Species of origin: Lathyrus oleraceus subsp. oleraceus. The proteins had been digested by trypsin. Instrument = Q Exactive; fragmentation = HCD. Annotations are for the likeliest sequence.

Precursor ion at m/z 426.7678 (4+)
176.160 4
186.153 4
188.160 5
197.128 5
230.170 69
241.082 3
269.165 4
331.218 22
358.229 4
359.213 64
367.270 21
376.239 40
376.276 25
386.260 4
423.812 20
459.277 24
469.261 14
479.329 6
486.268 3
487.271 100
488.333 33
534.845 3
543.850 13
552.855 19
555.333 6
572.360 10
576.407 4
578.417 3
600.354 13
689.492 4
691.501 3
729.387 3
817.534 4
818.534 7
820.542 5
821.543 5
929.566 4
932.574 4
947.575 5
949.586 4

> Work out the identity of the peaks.
  230.17 intact tag
  331.22 a1
  359.21 b1
  367.27 y2++
  376.28 y1
  423.81 y3++
  459.28 a2
  469.26 b2-H2O
  479.33 y4-H2O++
  487.27 b2
  488.33 y4++
  543.85 y5-H2O++
  552.86 y5++
  572.36 a3
  600.35 b3

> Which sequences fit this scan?
[+229.1629]-EQIEELK[+229.1629]K[+229.1629] (confident)

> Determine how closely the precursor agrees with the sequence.
Computed m/z 426.7682, giving -1.0 ppm error.

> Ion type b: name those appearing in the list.
b1, b2 and b3.

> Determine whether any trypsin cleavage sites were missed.
The peptide has 1, after K7.

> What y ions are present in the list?
y1, y2, y3, y4 and y5.